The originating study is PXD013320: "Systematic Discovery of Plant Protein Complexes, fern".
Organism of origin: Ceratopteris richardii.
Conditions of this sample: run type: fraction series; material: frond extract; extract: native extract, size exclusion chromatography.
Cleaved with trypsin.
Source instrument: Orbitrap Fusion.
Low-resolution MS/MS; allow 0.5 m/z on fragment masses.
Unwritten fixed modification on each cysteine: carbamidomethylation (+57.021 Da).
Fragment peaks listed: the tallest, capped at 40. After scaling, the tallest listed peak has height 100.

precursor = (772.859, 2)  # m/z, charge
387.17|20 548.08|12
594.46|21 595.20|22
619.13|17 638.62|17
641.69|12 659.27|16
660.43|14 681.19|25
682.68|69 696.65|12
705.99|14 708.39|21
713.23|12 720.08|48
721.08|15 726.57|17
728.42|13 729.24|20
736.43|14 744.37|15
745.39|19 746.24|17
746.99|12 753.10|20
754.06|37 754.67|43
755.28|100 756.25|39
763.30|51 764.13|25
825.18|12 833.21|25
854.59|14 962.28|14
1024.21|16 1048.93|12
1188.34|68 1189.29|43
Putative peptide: LAGDPEEITADEER
Estimated probability: 99%
Modifications: none | Chemical formula: C63H101N17O28 | Explained intensity: 25% | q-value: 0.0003 | Organism: Ceratopteris richardii | Order taken from the database: L1-D4, P5-E6, D11-R14
Fragment ions: {"548.08": "y4+", "619.13": "y5+", "720.08": "y6+", "721.08": "y6+ iso1", "825.18": "b8+", "833.21": "y7+", "962.28": "y8+", "1188.34": "y10+", "1189.29": "y10+ iso1"}